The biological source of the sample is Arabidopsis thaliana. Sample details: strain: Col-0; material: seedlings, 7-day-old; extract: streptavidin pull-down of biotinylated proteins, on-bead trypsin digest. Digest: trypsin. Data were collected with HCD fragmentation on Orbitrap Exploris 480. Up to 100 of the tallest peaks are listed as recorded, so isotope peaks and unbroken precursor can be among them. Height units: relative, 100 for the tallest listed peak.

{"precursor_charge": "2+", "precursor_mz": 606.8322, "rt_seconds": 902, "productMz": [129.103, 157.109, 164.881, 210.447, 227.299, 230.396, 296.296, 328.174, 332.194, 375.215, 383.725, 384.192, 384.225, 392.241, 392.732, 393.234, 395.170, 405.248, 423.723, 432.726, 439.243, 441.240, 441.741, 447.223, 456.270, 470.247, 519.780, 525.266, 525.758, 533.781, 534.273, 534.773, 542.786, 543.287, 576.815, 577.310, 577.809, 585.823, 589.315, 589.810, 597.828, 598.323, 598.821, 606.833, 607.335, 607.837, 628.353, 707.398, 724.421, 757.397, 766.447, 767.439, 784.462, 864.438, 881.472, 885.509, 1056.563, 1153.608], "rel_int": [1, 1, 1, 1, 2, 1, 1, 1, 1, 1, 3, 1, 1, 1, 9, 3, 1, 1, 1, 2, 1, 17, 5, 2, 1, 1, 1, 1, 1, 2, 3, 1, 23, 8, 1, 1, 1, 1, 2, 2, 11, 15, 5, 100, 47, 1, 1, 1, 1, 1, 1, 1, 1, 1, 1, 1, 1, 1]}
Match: RGGGKPGRN[Deamidated]GQK
How sure: 0.99
Chemical formula: C48H85N21O16 | Share of listed intensity explained: 77% | Residues the ladder does not order: P6-R8, G10-Q11
Identified fragments:
| m/z | ion |
|---|---|
| 606.833 | p 2+ |
| 607.335 | p 2+ iso1 |
| 441.240 | b9 2+ |
| 598.323 | p-NH3 2+ |
| 597.828 | p-H2O 2+ |
| 441.741 | b9 2+ iso1 |
| 598.821 | p-NH3 2+ iso1 |
| 383.725 | b8 2+ |
| 432.726 | b9-NH3 2+ |
| 447.223 | y4 |
| 533.781 | b11 2+ |
| 766.447 | b8 |
| 332.194 | y3 |
| 384.225 | b8 2+ iso1 |
| 757.397 | y7 |
| 456.270 | b5 |
| 1056.563 | y11 |
| 607.837 | p 2+ iso2 |
| 525.266 | b11-NH3 2+ |
| 439.243 | b5-NH3 |
| 375.215 | b8-NH3 2+ |
| 129.103 | y1-H2O |
| 881.472 | b9 |
| 328.174 | b4 |